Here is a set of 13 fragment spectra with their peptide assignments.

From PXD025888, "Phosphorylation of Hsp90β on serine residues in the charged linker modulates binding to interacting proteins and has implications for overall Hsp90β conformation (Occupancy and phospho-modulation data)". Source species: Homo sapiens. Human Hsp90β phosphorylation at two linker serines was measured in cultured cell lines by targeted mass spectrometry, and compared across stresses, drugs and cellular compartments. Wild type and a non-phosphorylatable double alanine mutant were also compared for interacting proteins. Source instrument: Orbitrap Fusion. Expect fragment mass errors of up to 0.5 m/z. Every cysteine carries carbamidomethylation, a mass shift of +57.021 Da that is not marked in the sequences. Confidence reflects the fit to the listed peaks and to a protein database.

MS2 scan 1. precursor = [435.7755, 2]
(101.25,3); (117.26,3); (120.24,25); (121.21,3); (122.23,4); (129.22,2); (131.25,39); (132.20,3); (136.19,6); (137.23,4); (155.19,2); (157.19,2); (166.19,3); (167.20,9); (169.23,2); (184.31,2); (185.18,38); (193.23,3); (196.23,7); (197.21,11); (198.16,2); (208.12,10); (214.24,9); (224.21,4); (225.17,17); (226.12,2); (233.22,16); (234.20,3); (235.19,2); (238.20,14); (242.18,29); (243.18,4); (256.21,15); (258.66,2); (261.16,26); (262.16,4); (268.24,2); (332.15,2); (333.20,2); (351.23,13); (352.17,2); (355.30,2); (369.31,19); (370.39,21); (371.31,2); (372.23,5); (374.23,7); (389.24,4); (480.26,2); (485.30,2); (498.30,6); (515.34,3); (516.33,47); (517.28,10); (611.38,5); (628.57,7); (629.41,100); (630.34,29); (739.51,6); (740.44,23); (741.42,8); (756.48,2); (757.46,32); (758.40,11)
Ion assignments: y1 +R(+10) 185.18, y2 +A 256.21, y3 +L 369.31, y4 +F 516.33, y5 +L 629.41, y6 +Q 757.46, b2 +IQ 242.18, b3 +L 355.30, y1-H2O 167.20, y2-H2O 238.20, y3-H2O 351.23, y4-H2O 498.30, y5-H2O 611.38, y6-H2O 739.51, y6-NH3 740.44, b2-H2O 224.21, b2-NH3 225.17, b4-NH3 485.30, a2 214.24, immonium F 120.24, y4 isotope 517.28, y5 isotope 630.34, y6-NH3 isotope 741.42, y6 isotope 758.40
Matches: {"IQLFLAR(+10)": "99%"}
Share of listed intensity explained: 68%
Source protein: THO complex subunit 1 (THOC1, Q96FV9)
Protein positions: 159-165

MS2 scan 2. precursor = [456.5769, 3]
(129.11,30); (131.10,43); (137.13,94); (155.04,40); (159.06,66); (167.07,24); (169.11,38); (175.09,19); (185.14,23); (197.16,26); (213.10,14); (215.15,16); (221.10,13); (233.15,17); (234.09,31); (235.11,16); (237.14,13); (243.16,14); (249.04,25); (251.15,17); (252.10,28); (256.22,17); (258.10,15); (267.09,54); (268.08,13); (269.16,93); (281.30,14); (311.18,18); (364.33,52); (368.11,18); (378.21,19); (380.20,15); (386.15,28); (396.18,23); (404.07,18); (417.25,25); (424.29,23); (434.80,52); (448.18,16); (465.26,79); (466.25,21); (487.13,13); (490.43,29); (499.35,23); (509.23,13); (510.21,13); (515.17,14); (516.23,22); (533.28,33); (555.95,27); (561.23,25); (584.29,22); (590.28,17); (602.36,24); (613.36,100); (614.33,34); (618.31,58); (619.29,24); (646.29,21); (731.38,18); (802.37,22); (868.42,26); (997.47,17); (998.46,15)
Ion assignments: y1 +K(+8) 155.04, y2 +N 269.16, y3 +V 368.11, y4 +P 465.26, y4++ 233.15, y5 +H 602.36, y6 +E 731.38, y7 +H 868.42, y7++ 434.80, y8 +E 997.47, y8++ 499.35, y9++ +I 555.95, b2 +TG 159.06, b3 +V 258.10, y1-H2O 137.13, y2-H2O 251.15, y2-NH3 252.10, y5-H2O 584.29, a2 131.10, y4 isotope 466.25
Matches: {"TGVIEHEHPVNK(+8)": "99%"}
Share of listed intensity explained: 40%
Source protein: Disabled homolog 2 (DAB2, P98082)
Protein positions: 109-120

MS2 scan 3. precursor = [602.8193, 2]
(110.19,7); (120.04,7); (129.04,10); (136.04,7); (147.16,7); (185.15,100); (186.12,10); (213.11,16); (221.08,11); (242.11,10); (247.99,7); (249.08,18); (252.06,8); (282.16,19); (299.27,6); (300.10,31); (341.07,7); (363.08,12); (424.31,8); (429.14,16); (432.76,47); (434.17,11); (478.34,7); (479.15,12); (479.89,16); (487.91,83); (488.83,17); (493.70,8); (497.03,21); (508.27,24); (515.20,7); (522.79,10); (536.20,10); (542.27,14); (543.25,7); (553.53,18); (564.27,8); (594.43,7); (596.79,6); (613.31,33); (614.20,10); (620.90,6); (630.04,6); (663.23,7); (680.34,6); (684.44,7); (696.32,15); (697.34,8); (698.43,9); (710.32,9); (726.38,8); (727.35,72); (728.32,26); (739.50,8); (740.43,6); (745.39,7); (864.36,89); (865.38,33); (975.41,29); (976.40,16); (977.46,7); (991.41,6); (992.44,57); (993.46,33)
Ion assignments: y2 +DR(+10) 300.10, y3 +E 429.14, y4 +L 542.27, y5 +A 613.31, y6 +N 727.35, y7 +H 864.36, y7++ 432.76, y8 +Q 992.44, y9++ +I 553.53, b2 +VI 213.11, b3 +Q 341.07, b4 +H 478.34, b6 +NA 663.23, y2-H2O 282.16, y6-NH3 710.32, y8-NH3 975.41, a5 564.27, a2 or y1 185.15, y5 isotope 614.20, y6 isotope 728.32, y7 isotope 865.38, y8-NH3 isotope 976.40, y8 isotope 993.46
Matches: {"VIQHNALEDR(+10)": "99%"}
Share of listed intensity explained: 60%
Source protein: Dynamin-like GTPase OPA1, mitochondrial (OPA1, O60313)
Protein positions: 724-733

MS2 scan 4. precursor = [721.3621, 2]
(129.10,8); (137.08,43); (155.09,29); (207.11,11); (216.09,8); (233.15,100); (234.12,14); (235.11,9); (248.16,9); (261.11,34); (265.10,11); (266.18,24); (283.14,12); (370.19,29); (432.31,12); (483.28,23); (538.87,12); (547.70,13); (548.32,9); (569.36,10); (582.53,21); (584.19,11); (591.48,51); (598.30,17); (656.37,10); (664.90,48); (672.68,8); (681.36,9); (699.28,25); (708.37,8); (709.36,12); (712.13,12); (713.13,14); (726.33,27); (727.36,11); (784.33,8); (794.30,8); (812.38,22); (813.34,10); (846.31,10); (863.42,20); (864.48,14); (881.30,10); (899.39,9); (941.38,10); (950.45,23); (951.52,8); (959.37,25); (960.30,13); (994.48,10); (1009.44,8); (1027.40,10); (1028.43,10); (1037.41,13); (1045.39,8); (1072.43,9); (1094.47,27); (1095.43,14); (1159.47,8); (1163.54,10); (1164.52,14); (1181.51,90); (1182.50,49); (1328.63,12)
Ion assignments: y1 +K(+8) 155.09, y2 +Q 283.14, y3 +S 370.19, y4 +L 483.28, y5 +D 598.30, y6 +Q 726.33, y7 +H 863.42, y7++ 432.31, y8 +S 950.45, y9 +S 1037.41, y10 +G 1094.47, y10++ 547.70, y11 +S 1181.51, y11++ 591.48, y12 +F 1328.63, y12++ 664.90, b2 +IF 261.11, b9 959.37, b10 +L 1072.43, b11 +S 1159.47, y1-H2O 137.08, y2-H2O 265.10, y6-H2O 708.37, y6-NH3 709.36, y11-H2O 1163.54, y11-NH3 1164.52, b9-H2O 941.38, a2 233.15, y6 isotope 727.36, y8 isotope 951.52, b9 isotope 960.30, y10 isotope 1095.43, y11 isotope 1182.50
Matches: {"IFSGSSHQDLSQK(+8)": "99%"}
Share of listed intensity explained: 70%

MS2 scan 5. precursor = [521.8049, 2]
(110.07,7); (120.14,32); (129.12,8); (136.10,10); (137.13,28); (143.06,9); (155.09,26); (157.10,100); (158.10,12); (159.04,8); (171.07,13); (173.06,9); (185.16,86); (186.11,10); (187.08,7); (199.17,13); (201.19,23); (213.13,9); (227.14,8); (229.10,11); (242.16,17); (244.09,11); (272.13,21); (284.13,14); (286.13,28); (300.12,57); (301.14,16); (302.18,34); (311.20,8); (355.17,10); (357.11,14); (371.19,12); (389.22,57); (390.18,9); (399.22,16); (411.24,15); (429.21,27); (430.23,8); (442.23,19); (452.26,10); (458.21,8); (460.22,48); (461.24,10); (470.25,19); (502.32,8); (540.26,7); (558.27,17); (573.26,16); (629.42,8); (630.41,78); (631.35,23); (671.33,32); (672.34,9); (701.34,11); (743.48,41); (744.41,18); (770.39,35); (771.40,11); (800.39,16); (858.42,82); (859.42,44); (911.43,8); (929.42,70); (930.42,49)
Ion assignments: y1 +K(+8) 155.09, y2 +F 302.18, y3 +S 389.22, y4 +A 460.22, y5 +L 573.26, y6 +G 630.41, y7 +L 743.48, y8 +D 858.42, y9 +A 929.42, b2 +IA 185.16, b3 +D 300.12, b5 +LG 470.25, y1-H2O 137.13, y2-H2O 284.13, y3-H2O 371.19, b5-H2O 452.26, a2 157.10, a3 272.13, y4-H2O or a5 442.23, immonium F 120.14, y3 isotope 390.18, y4 isotope 461.24, y6 isotope 631.35, y7 isotope 744.41, y8 isotope 859.42, y9 isotope 930.42
Matches: {"IADLGLASFK(+8)": "99%"}
Share of listed intensity explained: 67%
Source protein: Receptor-interacting serine/threonine-protein kinase 1 (RIPK1, Q13546)
Protein positions: 154-163

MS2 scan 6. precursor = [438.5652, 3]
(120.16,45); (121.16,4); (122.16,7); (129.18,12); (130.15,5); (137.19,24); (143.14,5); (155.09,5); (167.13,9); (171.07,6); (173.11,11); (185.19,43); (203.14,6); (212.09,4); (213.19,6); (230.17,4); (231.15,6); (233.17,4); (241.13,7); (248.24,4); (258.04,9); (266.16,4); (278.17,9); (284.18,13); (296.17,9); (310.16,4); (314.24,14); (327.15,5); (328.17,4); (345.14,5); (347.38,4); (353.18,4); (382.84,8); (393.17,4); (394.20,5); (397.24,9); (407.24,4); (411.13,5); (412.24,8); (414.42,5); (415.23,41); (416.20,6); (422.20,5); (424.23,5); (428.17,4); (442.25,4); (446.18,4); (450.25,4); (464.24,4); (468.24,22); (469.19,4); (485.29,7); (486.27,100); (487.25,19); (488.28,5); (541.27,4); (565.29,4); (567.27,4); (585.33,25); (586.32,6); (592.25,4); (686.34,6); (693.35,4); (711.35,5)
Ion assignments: y1 +R(+10) 185.19, y2 +E 314.24, y3 +T 415.23, y4 +A 486.27, y5 +V 585.33, y6 +T 686.34, b2 +FK(+8) 284.18, b3 +Q 412.24, b4 +E 541.27, b8++ 450.25, b10++ +TE 565.29, y1-H2O 167.13, y2-H2O 296.17, y3-H2O 397.24, y4-H2O 468.24, b2-H2O 266.16, b3-H2O 394.20, immonium F 120.16, y3 isotope 416.20, y4 isotope 487.25, y5 isotope 586.32
Matches: {"FK(+8)QESTVATER(+10)": "99%"}
Share of listed intensity explained: 61%
Source protein: Pinin (PNN, Q9H307)
Protein positions: 156-166

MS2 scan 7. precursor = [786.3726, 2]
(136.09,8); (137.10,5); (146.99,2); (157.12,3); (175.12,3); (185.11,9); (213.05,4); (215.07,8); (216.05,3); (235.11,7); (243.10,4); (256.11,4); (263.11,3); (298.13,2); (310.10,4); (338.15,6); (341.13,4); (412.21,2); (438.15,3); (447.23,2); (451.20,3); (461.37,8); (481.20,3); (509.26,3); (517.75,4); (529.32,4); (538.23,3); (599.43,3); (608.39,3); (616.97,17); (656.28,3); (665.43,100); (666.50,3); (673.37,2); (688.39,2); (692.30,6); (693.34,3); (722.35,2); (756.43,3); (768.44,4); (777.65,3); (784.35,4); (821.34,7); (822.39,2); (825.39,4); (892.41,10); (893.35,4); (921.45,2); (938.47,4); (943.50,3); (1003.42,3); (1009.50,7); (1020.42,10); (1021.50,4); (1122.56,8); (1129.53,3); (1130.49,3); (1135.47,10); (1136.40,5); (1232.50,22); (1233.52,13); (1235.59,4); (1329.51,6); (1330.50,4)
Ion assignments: y1 +R(+10) 185.11, y2 +A 256.11, y4 +CI 529.32, y5 +Y 692.30, y6 +E 821.34, y7 +A 892.41, y8 +Q 1020.42, y9 +D 1135.47, y10 +P 1232.50, y10++ 616.97, y11 +P 1329.51, y11++ 665.43, b2 +EL 243.10, y8-NH3 1003.42, a2 215.07, immonium Y 136.09, y5 isotope 693.34, y6 isotope 822.39, y7 isotope 893.35, y8 isotope 1021.50, y9 isotope 1136.40, y10 isotope 1233.52, y11 isotope 1330.50
Matches: {"ELPPDQAEYCIAR(+10)": "99%"}
Share of listed intensity explained: 64%

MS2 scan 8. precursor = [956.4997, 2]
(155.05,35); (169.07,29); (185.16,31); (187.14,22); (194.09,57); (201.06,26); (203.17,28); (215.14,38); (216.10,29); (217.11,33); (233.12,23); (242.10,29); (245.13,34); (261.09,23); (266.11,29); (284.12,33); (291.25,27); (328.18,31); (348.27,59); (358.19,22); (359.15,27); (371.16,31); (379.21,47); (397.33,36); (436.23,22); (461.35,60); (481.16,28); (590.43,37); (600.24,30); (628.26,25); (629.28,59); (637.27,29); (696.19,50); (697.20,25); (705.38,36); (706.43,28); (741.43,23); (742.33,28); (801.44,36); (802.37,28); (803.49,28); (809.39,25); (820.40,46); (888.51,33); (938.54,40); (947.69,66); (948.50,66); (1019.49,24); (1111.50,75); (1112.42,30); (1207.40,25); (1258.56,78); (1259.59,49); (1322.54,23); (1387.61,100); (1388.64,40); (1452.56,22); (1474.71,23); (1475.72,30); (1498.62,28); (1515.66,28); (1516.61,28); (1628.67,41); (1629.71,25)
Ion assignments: y1 +K(+8) 155.05, y2 +K(+8) 291.25, y3 +G 348.27, y4 +L 461.35, y5 +E 590.43, y6 +D 705.38, y7 +D 820.40, y8 +Q 948.50, y9 +Y 1111.50, y10 +F 1258.56, y11 +E 1387.61, y12 +Q 1515.66, y13 +L 1628.67, y14++ +F 888.51, b2 +K(+8)F 284.12, b3 +L 397.33, b6 +QEF 801.44, b10 1322.54, y12-NH3 1498.62, b2-H2O 266.11, b3-H2O 379.21, b5-NH3 637.27, prec-H2O++ 947.69, y9 isotope 1112.42, y10 isotope 1259.59, y11 isotope 1388.64, y12 isotope 1516.61, y13 isotope 1629.71
Matches: {"K(+8)FLQEFYQDDELGK(+8)K(+8)": "99%"}
Share of listed intensity explained: 53%
Source protein: DNA replication licensing factor MCM7 (MCM7, P33993)
Protein positions: 15-29

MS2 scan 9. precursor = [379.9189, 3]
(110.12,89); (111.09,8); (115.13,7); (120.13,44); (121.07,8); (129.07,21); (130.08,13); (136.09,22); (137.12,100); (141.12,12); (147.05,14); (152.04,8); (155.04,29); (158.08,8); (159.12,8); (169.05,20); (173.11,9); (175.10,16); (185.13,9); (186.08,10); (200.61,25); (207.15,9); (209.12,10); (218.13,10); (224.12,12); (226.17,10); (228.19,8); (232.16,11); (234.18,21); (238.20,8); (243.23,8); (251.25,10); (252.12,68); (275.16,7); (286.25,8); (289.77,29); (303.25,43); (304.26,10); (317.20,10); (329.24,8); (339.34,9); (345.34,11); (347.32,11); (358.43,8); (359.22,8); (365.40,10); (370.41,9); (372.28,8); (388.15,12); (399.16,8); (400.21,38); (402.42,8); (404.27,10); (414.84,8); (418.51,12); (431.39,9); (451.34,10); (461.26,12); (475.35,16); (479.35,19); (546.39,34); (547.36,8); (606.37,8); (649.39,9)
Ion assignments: y1 +K(+8) 155.04, y2 +P 252.12, y3 +K(+8) 388.15, y4 +S 475.35, y4++ 238.20, y5 +A 546.39, y8++ +SGI 402.42, b5 479.35, y1-H2O 137.12, b2-H2O 218.13, b3-H2O 317.20, b4-H2O 404.27, y5 isotope 547.36
Matches: {"K(+8)VVSGIASK(+8)PK(+8)": "99%"}
Share of listed intensity explained: 31%
Source protein: Disks large-associated protein 5 (DLGAP5, Q15398)
Protein positions: 553-563

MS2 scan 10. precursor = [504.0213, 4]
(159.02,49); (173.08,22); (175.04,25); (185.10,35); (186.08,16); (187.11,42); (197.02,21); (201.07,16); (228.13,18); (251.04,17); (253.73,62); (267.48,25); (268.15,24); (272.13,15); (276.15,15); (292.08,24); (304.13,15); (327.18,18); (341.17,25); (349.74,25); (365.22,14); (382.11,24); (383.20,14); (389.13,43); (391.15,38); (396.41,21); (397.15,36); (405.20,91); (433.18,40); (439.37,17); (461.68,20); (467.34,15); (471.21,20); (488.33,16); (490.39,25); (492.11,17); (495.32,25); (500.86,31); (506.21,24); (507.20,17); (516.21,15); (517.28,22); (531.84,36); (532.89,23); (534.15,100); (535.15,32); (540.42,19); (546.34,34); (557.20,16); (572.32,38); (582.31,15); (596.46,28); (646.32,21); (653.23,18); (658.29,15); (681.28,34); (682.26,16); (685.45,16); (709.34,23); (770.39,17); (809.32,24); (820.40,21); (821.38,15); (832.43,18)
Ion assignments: y2 +IK(+8) 268.15, y3 +N 382.11, y4 +L 495.32, y5 +T 596.46, y7 +SH 820.40, y8++ +L 467.34, y10++ +GT 546.34, b3 +DR(+10)D 397.15, b4 +H 534.15, b5 +F 681.28, b5++ 341.17, b6 +Q 809.32, b6++ 405.20, b7++ +L 461.68, b8++ +G 490.39, b12++ 709.34, y3-NH3 365.22, b4-H2O 516.21, b9-H2O++ 531.84, b4 isotope 535.15, b5 isotope 682.26
Matches: {"DR(+10)DHFQLGTLSHTLNIK(+8)": "99%"}
Share of listed intensity explained: 39%
Source protein: AP-3 complex subunit beta-1 (AP3B1, O00203)
Protein positions: 613-629

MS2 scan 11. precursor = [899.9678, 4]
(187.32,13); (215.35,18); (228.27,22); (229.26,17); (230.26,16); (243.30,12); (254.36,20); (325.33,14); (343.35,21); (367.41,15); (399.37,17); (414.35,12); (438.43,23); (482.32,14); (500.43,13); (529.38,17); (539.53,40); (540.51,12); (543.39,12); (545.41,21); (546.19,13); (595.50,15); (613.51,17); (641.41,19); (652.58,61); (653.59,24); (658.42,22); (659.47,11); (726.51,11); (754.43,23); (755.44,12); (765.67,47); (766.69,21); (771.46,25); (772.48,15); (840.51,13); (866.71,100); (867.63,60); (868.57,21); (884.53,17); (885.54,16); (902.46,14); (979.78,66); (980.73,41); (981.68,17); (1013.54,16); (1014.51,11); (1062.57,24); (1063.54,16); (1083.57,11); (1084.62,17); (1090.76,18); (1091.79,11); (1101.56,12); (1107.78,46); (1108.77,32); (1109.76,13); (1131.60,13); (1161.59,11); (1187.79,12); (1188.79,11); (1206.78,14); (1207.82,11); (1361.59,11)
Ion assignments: y2 +VK(+8) 254.36, y3 +I 367.41, y4 +A 438.43, y5 +T 539.53, y6 +L 652.58, y7 +L 765.67, y8 +T 866.71, y9 +L 979.78, y10 +Q 1107.78, y11 +V 1206.78, b3 +IDN 343.35, b4 +A 414.35, b5 +D 529.38, b6 +E 658.42, b7 +L 771.46, b8 +L 884.53, b9 +E 1013.54, b3-H2O 325.33, b6-NH3 641.41, b7-NH3 754.43, b10-NH3 1083.57, y5 isotope 540.51, y6 isotope 653.59, b6 isotope 659.47, b7-NH3 isotope 755.44, y7 isotope 766.69, b7 isotope 772.48, y8 isotope 867.63, y9 isotope 980.73, b9 isotope 1014.51, y10 isotope 1108.77, y11 isotope 1207.82
Matches: {"IDNADELLESFLEGFHDESTQVQLTLLTAIVK(+8)": "99%"}
Share of listed intensity explained: 65%
Source protein: AP-2 complex subunit beta (AP2B1, P63010)
Protein positions: 459-490

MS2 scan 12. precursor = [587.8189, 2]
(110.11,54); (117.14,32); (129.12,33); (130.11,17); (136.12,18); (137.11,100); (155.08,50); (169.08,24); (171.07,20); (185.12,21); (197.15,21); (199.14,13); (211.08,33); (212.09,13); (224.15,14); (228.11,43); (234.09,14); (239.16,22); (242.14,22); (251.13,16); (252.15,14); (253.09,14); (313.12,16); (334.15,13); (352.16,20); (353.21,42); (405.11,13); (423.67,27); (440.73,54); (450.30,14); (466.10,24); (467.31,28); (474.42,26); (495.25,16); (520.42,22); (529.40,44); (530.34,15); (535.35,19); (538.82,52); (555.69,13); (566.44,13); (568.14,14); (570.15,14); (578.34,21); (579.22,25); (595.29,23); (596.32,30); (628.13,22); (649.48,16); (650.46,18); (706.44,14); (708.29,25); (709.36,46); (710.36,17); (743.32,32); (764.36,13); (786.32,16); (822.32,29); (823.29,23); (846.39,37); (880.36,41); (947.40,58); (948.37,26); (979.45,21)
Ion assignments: y1 +K(+8) 155.08, y3 +PT 353.21, y4 +N 467.31, y5 +E 596.32, y6 +L 709.36, y7 +H 846.39, y7++ 423.67, y8 +T 947.40, y8++ 474.42, b2 +VQ 228.11, b4 +TH 466.10, b6 +LE 708.29, b7 +N 822.32, y1-H2O 137.11, b2-NH3 211.08, immonium H 110.11, y6 isotope 710.36, y8 isotope 948.37
Matches: {"VQTHLENPTK(+8)": "99%"}
Share of listed intensity explained: 42%
Source protein: Microphthalmia-associated transcription factor (MITF, O75030)
Protein positions: 119-128

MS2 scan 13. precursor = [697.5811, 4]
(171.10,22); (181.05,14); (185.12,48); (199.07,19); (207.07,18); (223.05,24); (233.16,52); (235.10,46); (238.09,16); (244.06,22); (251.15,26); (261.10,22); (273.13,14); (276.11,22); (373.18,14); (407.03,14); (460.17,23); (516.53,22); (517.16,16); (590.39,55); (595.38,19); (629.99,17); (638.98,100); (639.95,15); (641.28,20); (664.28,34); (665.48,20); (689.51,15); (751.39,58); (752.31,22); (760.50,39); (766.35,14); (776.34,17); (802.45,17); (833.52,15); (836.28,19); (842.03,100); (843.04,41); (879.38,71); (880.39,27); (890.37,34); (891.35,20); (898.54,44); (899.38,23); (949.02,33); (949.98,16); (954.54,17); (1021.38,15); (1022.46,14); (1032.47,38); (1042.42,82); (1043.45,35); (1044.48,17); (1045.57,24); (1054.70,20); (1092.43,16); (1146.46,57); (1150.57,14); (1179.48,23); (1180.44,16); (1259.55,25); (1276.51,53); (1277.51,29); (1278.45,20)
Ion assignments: y1 +R(+10) 185.12, y5 664.28, y6 +S 751.39, y7 +Q 879.38, y8 +Y 1042.42, y9 +H 1179.48, y9++ 590.39, y10 +P 1276.51, y10++ 638.98, y12++ +EN 760.50, y13++ +Y 842.03, y14++ +L 898.54, y15++ +T 949.02, y18++ +GGP 1054.70, b2 +IF 261.10, y10-NH3 1259.55, y18-H2O++ 1045.57, b8-H2O 776.34, a2 233.16, a8 766.35, y6 isotope 752.31, y7 isotope 880.39, y8 isotope 1043.45, y9 isotope 1180.44, y10 isotope 1277.51
Matches: {"IFQGSFGGPTLYENPHYQSPNMHR(+10)": "99%"}
Share of listed intensity explained: 56%
Source protein: Ribosome biogenesis protein BRX1 homolog (BRIX1, Q8TDN6)
Protein positions: 243-266